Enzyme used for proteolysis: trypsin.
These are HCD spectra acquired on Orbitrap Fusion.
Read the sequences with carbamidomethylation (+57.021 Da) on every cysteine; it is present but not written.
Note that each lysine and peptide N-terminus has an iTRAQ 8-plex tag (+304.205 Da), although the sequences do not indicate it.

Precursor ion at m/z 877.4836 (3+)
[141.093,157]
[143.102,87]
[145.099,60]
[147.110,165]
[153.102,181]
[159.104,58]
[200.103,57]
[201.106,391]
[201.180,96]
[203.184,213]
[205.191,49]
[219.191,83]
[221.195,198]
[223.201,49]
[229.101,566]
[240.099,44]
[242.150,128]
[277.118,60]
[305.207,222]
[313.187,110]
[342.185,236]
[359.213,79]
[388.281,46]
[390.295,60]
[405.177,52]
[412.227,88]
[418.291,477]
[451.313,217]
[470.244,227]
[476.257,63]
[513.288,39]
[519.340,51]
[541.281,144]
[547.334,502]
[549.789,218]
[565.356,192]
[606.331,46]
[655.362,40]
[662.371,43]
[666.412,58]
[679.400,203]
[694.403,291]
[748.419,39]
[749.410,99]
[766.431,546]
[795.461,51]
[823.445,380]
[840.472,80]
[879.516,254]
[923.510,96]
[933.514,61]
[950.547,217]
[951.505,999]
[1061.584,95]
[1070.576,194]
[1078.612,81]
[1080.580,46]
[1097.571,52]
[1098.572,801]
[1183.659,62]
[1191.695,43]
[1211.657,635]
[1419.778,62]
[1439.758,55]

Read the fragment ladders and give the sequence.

The 3+ precursor ion, m/z 877.4836, has neutral mass 2629.429 Da.

y ladder from the C-terminus, baseline water + proton = 19.018:
y1 451.313: +432.295 = K(+304.21)
y2 565.356: +114.043 = N
y3 679.400: +114.044 = N
y4 766.431: +87.031 = S
y5 879.516: +113.085 = L/I
y6 950.547: +71.031 = A
y7 1078.612: +128.065 = Q
y8 1191.695: +113.083 = L/I
y10 1419.778: +228.083 = a gap that may be M + P, or N + N (this step gives no order)
Beyond the last y ion, up to the whole peptide (MH+): 1210.66 = residues not identified by this step

b series, N-terminal end first, starting from the mass of a proton (1.007):
b1 418.291: +417.284 = L/I with the terminal +304.21
b2 547.334: +129.043 = E
b3 694.403: +147.069 = F
b4 823.445: +129.042 = E
b5 951.505: +128.060 = Q
b6 1098.572: +147.067 = F
b7 1211.657: +113.085 = L/I
b9 1439.758: +228.101 = a gap that may be D + L/I, or E + V, or M + P, or N + N (this step gives no order)

What the steps support is LEFEQFL[228.101 Da]LQALSNNK; they leave the rest open. L stands for leucine or isoleucine, which have the same mass.

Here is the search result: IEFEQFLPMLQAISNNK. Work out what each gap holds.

PM weighs 228.093, for the gap of 228.101.
Its calculated mass is 2629.440 Da, and the precursor gives 2629.429.

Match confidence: almost certain
Fragment matches:
* 200.10 = internal-QA
* 201.11 = internal-PM-CO
* 229.10 = internal-PM
* 242.15 = internal-LQ
* 277.12 = internal-EF
* 313.19 = internal-LQA
* 342.19 = internal-LPM
* 390.30 = a1
* 405.18 = internal-FEQ
* 418.29 = b1
* 451.31 = y1
* 470.24 = internal-PMLQ
* 519.34 = a2
* 541.28 = internal-PMLQA
* 547.33 = b2
* 565.36 = y2
* 662.37 = y3-NH3
* 666.41 = a3
* 679.40 = y3
* 694.40 = b3
* 748.42 = y4-H2O
* 749.41 = y4-NH3
* 766.43 = y4
* 823.45 = b4
* 840.47 = y12^2
* 879.52 = y5
* 923.51 = a5
* 950.55 = y6
* 951.51 = b5
* 1061.58 = y7-NH3
* 1070.58 = a6
* 1078.61 = y7
* 1098.57 = b6
* 1183.66 = a7
* 1191.70 = y8
* 1211.66 = b7
* 1419.78 = y10
* 1439.76 = b9